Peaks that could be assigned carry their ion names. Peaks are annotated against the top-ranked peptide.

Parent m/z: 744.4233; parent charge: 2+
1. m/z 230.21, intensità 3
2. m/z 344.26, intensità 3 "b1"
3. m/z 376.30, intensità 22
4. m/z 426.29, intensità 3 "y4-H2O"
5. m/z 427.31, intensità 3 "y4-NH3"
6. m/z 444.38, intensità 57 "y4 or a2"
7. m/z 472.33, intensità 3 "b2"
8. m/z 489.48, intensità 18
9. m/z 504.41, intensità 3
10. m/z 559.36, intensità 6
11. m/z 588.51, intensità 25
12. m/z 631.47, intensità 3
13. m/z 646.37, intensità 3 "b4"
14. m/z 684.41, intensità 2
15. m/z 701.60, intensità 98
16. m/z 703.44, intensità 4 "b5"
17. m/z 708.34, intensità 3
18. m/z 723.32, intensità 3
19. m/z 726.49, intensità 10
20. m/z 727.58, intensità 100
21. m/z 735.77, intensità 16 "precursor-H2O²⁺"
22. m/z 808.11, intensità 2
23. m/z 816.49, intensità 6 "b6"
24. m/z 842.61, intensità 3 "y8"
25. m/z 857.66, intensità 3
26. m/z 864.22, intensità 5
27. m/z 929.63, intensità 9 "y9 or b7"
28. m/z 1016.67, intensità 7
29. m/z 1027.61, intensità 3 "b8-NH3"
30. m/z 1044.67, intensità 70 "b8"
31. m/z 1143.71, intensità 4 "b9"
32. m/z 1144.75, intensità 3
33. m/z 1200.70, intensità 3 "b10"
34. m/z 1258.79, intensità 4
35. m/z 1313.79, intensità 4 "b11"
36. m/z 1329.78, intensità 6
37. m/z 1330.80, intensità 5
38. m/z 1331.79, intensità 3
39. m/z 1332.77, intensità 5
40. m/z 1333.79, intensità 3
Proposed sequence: [TMT6plex]-NQSSGLLDVGLR, confident, 99%
Mods: a TMT 6/10/11-plex tag on the N-terminus | Elemental formula: C60[13C]4H111N18[15N]O21 | Intensity explained: 36% | Cleavages seen: 9 of 11 | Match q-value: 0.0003 | Protein match: C2 domain-containing protein 3 (C2CD3, Q4AC94) | Residues: 1169-1180 | Stretches of unproven order: L7-D8

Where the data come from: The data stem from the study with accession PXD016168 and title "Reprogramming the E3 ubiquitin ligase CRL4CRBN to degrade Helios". The sample comes from Homo sapiens. Experimental condition: run type: fraction series; strain: Jurkat; material: cells; health: T-cell acute lymphoblastic leukemia cell line; time: 4 hours; tmt channels: vehicle (DMSO) x3, ALV1 1 µM, ALV2 1 µM; fraction: 13. The protein sample was treated with trypsin for digestion. Note that the data were acquired on Orbitrap Fusion Lumos with CID fragmentation. Low-resolution MS/MS; allow 0.5 m/z on fragment masses.